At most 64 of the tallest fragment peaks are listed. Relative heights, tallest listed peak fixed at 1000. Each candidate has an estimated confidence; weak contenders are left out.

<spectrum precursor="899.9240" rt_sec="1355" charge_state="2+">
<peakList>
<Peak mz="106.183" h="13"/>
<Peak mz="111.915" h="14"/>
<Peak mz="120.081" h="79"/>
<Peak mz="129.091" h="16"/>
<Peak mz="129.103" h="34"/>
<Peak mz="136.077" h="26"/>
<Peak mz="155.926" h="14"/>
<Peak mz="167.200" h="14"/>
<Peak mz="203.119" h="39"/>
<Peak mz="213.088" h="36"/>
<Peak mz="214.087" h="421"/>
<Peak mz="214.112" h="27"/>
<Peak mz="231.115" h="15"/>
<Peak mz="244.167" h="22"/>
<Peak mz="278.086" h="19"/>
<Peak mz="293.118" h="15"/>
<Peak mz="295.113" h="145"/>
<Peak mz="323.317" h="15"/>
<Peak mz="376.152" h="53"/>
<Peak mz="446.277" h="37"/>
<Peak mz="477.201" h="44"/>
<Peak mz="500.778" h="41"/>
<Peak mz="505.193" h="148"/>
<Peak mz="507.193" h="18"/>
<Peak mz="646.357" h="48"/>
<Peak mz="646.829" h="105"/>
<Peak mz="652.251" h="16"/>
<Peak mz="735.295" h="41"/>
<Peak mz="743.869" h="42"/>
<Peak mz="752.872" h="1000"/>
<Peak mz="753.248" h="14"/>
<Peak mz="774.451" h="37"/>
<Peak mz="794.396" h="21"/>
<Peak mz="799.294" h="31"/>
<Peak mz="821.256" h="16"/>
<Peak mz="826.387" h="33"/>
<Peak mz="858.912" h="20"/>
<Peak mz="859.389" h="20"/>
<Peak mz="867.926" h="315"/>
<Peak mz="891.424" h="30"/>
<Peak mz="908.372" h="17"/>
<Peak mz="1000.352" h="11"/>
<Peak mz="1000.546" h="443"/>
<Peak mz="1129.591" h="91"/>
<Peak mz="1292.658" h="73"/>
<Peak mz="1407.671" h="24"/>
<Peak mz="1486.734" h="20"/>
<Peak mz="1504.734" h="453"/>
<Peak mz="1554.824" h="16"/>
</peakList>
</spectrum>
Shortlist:
1) FM[Oxidation]PDYEPEKAELASR (99%)
Theoretical neutral mass: 1797.8244 Da | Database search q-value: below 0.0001
Fragment assignments: y(4) = 446.277 | y(6) = 646.357 | y(7) = 774.451 | y(9) = 1000.546 | y(9)²⁺ = 500.778 | y(10) = 1129.591 | y(11) = 1292.658 | y(11)²⁺ = 646.829 | y(12) = 1407.671 | y(13) = 1504.734 | y(13)²⁺ = 752.872 | y(14)²⁺ = 826.387 | b(2) = 295.113 | b(4) = 507.193 | b(6) = 799.294 | y(13)-H2O = 1486.734 | y(13)-H2O²⁺ = 743.869 | b(2)-CH4SO = 231.115 | b(5)-H2O = 652.251 | p-CH4SO²⁺ = 867.926 | internal PD = 213.088 | internal YE = 293.118 | internal PDY = 376.152 | internal PDYE = 505.193 | Imm-F = 120.081 | Imm-Y = 136.077

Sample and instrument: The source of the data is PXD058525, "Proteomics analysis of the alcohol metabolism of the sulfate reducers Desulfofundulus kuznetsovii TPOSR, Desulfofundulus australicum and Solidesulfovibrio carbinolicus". Sample conditions: material: cells; genotype: wild type; treatment: electron donor: methanol; dose: 20 mM; medium: sulfate basal medium with cobalt and vitamin B12; time: mid-exponential phase. Digestion: trypsin. Fragmentation was carried out by HCD, with Orbitrap Exploris 480 as the instrument.